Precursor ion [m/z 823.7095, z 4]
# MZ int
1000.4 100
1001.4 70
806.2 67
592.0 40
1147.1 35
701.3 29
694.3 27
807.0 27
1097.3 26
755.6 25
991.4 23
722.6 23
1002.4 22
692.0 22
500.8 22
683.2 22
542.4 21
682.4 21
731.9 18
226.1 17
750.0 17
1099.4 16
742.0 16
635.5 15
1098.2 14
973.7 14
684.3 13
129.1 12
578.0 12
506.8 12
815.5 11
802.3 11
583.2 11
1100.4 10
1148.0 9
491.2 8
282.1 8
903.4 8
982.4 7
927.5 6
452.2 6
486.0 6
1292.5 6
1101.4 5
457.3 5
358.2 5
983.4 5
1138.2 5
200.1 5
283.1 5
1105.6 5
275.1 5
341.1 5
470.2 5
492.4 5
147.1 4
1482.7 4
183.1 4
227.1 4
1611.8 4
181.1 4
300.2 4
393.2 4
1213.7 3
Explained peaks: y1-H2O = 129.1 | y1 = 147.1 | y2 = 275.1 | y8(2+) = 452.2 | y4 = 491.2 | y9(2+) = 500.8 | b10(2+) = 542.4 | b11(2+) = 592.0 | b12(2+) = 635.5 | y6-H2O = 683.2 | y6-H2O isotope = 684.3 | b13(2+) = 692.0 | b19(3+) = 694.3 | y6 = 701.3 | b20(3+) = 731.9 | y7 = 802.3 | b15(2+) = 806.2 | y8 = 903.4 | y9-H2O = 982.4 | y9 = 1000.4 | y9 isotope = 1001.4 | b20(2+) = 1097.3 | y10 = 1099.4 | y10 isotope = 1100.4 | b21(2+) = 1147.1
Likeliest peptide: IGPKKPLPDHVSIVEPKDEIVPTTPISEQK
Certainty: 0.90
Molecular formula: C149H247N37O46 | Calculated monoisotopic mass: 3290.8126 Da | Share of listed intensity explained: 61% | Bond coverage: 14 of 29 | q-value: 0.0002 | Neutral mass: 3290.809 Da

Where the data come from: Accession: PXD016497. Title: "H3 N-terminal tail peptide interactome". The material is from Xenopus laevis. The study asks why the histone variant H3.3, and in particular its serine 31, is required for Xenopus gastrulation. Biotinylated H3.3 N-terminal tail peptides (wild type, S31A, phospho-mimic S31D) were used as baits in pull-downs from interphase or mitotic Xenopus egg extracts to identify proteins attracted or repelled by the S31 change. Recorded for this sample: material: egg extract; extract: biotinylated H3.3 N-terminal tail peptide pull-down, streptavidin beads. The proteins were cleaved with trypsin. Mass spectrometer: Orbitrap Fusion. Fragmentation method: HCD. Fragment masses are of low resolution, good to about 0.5 m/z.